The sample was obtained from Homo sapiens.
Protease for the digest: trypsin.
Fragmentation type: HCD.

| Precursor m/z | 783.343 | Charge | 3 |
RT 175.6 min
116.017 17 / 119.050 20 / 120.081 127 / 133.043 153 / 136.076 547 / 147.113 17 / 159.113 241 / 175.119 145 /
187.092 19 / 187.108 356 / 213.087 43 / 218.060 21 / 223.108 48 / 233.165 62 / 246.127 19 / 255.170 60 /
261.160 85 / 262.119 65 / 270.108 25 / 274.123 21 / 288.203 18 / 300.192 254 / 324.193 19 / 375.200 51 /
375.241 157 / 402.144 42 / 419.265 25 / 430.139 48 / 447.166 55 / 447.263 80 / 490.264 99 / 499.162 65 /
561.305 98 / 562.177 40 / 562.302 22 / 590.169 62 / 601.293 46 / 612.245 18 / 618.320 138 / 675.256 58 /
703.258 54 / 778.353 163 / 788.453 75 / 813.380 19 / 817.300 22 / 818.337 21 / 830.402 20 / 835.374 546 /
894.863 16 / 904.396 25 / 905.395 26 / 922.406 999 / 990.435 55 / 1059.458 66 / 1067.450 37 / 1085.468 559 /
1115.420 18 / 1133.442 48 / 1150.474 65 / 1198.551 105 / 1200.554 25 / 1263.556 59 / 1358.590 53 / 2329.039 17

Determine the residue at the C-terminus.
It is arginine (R).

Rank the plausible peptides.
SVLFNPDGC[Carbamidomethyl]C[Carbamidomethyl]LYSGC[Carbamidomethyl]QDSLR
Posterior probability: 0.99
Alternative assignments: n/a

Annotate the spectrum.
175.119 = y1 | 288.203 = y2 | 375.241 = y3 | 490.264 = y4 | 618.320 = y5 | 778.353 = y6 | 835.374 = y7 | 922.406 = y8 | 1085.468 = y9 | 1198.551 = y10 | 1358.590 = y11 | 187.108 = b2 | 300.192 = b3 | 447.263 = b4 | 561.305 = b5 | 830.402 = b8 | 990.435 = b9 | 1150.474 = b10 | 1263.556 = b11 | 601.293 = y5-NH3 | 818.337 = y7-NH3 | 904.396 = y8-H2O | 1067.450 = y9-H2O | 813.380 = b8-NH3 | 1133.442 = b10-NH3 | 159.113 = a2 | 419.265 = a4 | 213.087 = PD internal | 218.060 = GC[Carbamidomethyl] internal | 233.165 = LF-CO internal | 246.127 = C[Carbamidomethyl]L-CO internal | 261.160 = LF internal | 262.119 = FN internal | 270.108 = PDG internal | 274.123 = C[Carbamidomethyl]L internal | 430.139 = PDGC[Carbamidomethyl] internal | 590.169 = PDGC[Carbamidomethyl]C[Carbamidomethyl] internal | 703.258 = PDGC[Carbamidomethyl]C[Carbamidomethyl]L internal | 120.081 = imm. F | 133.043 = imm. C(cam) | 136.076 = imm. Y | 905.395 = y8-H2O isotope

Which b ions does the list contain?
b2, b3, b4, b5, b8, b9, b10 and b11.

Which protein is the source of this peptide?
Katanin p80 WD40 repeat-containing subunit B1 (KATNB1, Q9BVA0), residues 236 to 255.

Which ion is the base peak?
Ion: y8. m/z: 922.406. Corresponds to the last 8 residues (SGCQDSLR), charge 1+.

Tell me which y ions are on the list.
y1, y2, y3, y4, y5, y6, y7, y8, y9, y10 and y11.